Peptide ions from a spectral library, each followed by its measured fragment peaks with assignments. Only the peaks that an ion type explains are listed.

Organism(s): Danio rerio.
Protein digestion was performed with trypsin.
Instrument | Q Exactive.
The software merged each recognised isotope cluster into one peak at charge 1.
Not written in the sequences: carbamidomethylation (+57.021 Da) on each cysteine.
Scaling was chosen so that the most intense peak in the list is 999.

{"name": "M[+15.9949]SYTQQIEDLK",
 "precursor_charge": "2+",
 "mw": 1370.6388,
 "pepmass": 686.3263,
 "moz": [101.071,102.055,129.102,130.086,136.076,147.113,171.076,201.123,207.079,215.140,225.123,229.118,230.114,235.075,243.134,257.124,260.197,334.139,375.224,380.127,398.138,428.233,471.252,481.170,486.259,504.264,521.239,560.785,617.346,727.395,728.376,745.412,856.434,873.466,974.512,1137.575,1206.600],
 "rel_int": [205,107,496,405,980,736,156,158,577,145,94,115,162,999,114,109,782,349,380,114,452,59,80,84,105,524,65,52,414,122,261,259,266,295,950,296,433],
 "ann": ["immonium Q","immonium E","y1-18","y1-17","immonium Y","y1","b2-64","internal DL-28","a2","internal IE-28","internal IE-18","internal DL","internal TQ","b2","internal IE","internal QQ","y2","b3-64","y3","b3-18","b3","y7-18^2","internal TQQI","b4-18","y4-18","y4","internal YTQQ","y9-17^2","y5","y6-18","y6-17","y6","y7-17","y7","y8","y9","y10-18"]}
Reliability: 99%